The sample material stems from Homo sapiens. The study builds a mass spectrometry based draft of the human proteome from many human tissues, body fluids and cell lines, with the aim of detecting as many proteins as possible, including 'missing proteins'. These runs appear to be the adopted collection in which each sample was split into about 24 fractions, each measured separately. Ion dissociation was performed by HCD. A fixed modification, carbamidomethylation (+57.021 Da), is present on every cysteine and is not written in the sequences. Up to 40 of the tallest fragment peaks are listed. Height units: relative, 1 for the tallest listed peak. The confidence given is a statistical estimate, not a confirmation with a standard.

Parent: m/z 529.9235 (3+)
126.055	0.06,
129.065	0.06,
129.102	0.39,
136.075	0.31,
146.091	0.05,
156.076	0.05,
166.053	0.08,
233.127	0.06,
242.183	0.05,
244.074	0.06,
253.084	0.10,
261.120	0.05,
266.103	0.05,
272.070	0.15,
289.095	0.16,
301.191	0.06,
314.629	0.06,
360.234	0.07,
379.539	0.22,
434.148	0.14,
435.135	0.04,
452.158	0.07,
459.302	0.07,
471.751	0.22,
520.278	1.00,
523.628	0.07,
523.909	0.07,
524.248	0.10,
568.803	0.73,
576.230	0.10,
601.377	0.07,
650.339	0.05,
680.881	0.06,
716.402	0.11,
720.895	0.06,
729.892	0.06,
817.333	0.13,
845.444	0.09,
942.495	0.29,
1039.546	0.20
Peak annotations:
136.075	immonium Y
233.127	int YP-CO
261.120	int YP
272.070	b2-NH3
289.095	b2
301.191	y6++
360.234	y3
379.539	y11+++
434.148	b3-H2O
435.135	b3-NH3
452.158	b3
459.302	y4
471.751	y9++
520.278	y10++
524.248	prec-NH3+++
568.803	y11++
601.377	y6
650.339	y12++
716.402	y7
845.444	y8
942.495	y9
1039.546	y10
Match: QCYPPPEDAAVKGR
ID confidence: high, 99%
Mods: only the fixed ones
Molecular formula: C68H106N20O22S
Mass error: -1.5 ppm
Intensity explained: 73%
Protein: AP-2 complex subunit alpha-1 (AP2A1, O95782)
Position in protein: 266-279
Protein's organism: Homo sapiens
Order not fixed by the main ion series: Q1-C2, K12-R14